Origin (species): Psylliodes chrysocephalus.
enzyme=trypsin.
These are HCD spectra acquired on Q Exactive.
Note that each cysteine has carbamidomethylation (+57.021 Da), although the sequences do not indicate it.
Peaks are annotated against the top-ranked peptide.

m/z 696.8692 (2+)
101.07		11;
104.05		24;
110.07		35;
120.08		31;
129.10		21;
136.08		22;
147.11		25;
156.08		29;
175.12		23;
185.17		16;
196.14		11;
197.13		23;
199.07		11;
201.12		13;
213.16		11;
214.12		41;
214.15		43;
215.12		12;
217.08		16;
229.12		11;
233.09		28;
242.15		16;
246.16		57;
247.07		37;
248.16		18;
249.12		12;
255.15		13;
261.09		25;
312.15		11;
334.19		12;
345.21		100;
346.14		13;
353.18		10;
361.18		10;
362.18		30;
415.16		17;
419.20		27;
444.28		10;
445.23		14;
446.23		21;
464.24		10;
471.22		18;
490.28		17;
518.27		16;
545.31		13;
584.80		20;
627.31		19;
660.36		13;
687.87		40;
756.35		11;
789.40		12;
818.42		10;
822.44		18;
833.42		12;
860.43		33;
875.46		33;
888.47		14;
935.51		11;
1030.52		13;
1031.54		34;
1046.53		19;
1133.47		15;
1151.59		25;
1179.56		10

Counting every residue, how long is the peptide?
Length: 12 residues.

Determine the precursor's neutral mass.
1391.724 Da, i.e. (m/z − 1.00728) × 2.

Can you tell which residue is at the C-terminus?
Lysine, symbol K.

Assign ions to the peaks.
| m/z | ion |
|---|---|
| 101.07 | a(1) |
| 129.10 | y(1)-H2O |
| 136.08 | imm(Y) |
| 147.11 | y(1) |
| 214.15 | a(2) |
| 242.15 | b(2) |
| 248.16 | y(2) |
| 312.15 | b(3)-NH3 |
| 345.21 | y(3) |
| 444.28 | y(4) |
| 687.87 | precursor-H2O(2+) |
| 822.44 | y(7) |
| 1030.52 | b(9)-H2O |
| 1151.59 | y(10) |

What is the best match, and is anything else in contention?
QLSELNTYVPTK
How sure: 0.99
Alternatives: -

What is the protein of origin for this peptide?
E1 ubiquitin-activating enzyme (PSYICH_LOCUS677, A0A9P0CED6), residues 127 to 138.